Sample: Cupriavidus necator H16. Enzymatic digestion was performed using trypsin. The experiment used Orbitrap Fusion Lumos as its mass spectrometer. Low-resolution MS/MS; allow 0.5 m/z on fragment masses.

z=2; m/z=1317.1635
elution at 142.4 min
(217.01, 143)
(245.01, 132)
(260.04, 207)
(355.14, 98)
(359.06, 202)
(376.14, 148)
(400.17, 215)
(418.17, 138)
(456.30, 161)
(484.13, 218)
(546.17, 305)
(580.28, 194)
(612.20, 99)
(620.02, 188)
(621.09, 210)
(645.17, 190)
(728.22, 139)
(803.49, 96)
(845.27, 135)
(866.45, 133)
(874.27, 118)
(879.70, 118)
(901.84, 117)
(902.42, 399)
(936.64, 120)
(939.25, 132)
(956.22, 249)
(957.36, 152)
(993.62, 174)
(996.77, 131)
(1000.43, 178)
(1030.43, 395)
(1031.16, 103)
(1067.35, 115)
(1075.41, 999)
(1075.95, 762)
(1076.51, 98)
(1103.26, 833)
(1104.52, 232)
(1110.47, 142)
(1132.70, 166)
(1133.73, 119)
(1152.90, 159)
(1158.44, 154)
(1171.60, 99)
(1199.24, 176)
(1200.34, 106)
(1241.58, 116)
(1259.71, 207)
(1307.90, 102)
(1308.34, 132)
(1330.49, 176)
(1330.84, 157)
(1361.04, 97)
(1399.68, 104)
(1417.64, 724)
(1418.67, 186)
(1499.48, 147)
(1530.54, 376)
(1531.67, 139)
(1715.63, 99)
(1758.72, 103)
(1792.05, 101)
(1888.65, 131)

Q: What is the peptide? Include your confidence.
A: (pyro)-QLSGDPFNNFISANDKGSLVQGTIK
Estimated probability: 0.99

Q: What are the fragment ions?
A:
y2 260.04
y4-H2O 400.17
y4 418.17
b5 484.13
y5 546.17
y6 645.17
b7 728.22
y8 845.27
b16^2 866.45
y9 902.42
b9-NH3 939.25
b9 956.22
b9 M+1 957.36
y10 1030.43
y20^2 1075.41
b10 1103.26
b11-NH3 1199.24
b11-NH3 M+1 1200.34
y12-H2O 1241.58
y12 1259.71
precursor-H2O^2 1308.34
y13 1330.49
y14-H2O 1399.68
y14 1417.64
y14 M+1 1418.67
y15 1530.54
y15 M+1 1531.67

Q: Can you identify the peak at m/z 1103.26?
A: m/z 1103.26 represents b10, namely the first 10 residues (QLSGDPFNNF), charge 1+.